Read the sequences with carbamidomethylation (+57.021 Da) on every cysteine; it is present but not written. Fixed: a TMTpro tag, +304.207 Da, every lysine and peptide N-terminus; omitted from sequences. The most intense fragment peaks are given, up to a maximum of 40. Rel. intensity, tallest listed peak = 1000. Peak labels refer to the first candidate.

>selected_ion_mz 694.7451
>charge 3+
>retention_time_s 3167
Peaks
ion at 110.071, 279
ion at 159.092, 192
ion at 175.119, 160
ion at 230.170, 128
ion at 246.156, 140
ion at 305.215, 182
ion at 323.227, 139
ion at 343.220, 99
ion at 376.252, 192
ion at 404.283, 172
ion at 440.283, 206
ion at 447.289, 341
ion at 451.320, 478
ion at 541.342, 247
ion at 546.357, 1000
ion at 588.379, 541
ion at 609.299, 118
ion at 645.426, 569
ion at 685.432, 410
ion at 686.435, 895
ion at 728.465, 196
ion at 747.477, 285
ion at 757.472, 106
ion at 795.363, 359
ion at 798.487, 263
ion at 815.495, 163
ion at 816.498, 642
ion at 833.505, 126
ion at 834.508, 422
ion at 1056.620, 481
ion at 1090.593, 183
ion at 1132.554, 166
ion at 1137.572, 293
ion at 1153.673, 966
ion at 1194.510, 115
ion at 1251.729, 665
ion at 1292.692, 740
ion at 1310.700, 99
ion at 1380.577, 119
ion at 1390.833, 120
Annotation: immonium H = 110.071 | cleaved tag = 305.215 | y3++ = 343.220 | b1 = 376.252 | b2 = 447.289 | y1 = 451.320 | b3 = 546.357 | y2 = 588.379 | b4 = 645.426 | y3 = 685.432 | b5-H2O = 728.465 | b6-H2O = 815.495 | b6 = 833.505
Best hit: AAVVTSPPPTTAPHK
Estimated confidence: 0.99
Mods: only the fixed ones; Formula: C82[13C]14H158N20[15N]4O26; Calculated monoisotopic mass: 2081.2130 Da; Error: +0.2 ppm; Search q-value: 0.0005; Source protein: Alpha-adducin (Add1, Q63028); Location: 7-21; Taxon: Rattus norvegicus; Observed mass: 2081.213 Da; Order not shown by the fragments: T5-S6, P7-A12

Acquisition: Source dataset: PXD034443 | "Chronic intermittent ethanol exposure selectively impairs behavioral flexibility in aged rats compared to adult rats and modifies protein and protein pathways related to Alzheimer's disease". Sample organism: Rattus norvegicus. Experimental condition: material: hippocampus; time: young adult (8 weeks old at start); tmt mix: ethanol gavage and water gavage rats; fraction: 8. Proteins were digested with trypsin. The instrument in this experiment was Q Exactive HF.